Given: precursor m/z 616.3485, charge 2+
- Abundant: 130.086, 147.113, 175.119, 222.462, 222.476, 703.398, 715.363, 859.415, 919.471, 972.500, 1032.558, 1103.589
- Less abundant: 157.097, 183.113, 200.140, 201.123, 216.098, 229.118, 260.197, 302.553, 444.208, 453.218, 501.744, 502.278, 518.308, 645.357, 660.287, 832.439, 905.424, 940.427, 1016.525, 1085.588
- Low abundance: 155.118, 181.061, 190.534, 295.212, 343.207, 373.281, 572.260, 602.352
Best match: KALSETGGDIIK (99%)
PTMs: none; Chemical formula: C53H94N14O19; Theoretical neutral mass: 1230.6820 Da; Intensity explained: 53%; Cleavages seen: 9 of 11; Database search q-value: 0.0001; Protein: Elongation factor Ts, mitochondrial (EFTS, A0A151TIT2); Protein's organism: Cajanus cajan; Precursor neutral mass: 1230.682 Da; Stretches of unproven order: G7-D9
Fragment ions: 130.086 y1-NH3 | 147.113 y1 | 183.113 b2-NH3 | 200.140 b2 | 201.123 internal LS | 216.098 internal TGG | 229.118 internal DI | 260.197 y2 | 295.212 b3-H2O | 373.281 y3 | 602.352 y6 | 703.398 y7 | 832.439 y8 | 859.415 b9 | 919.471 y9 | 972.500 b10 | 1032.558 y10 | 1085.588 b11 | 1103.589 y11

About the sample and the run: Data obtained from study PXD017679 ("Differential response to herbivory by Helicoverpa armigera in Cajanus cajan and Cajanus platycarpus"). Sample from Cajanus cajan. Sample details: material: leaf. The peptides result from digestion with trypsin. Measurements were performed with Q Exactive HF as the instrument.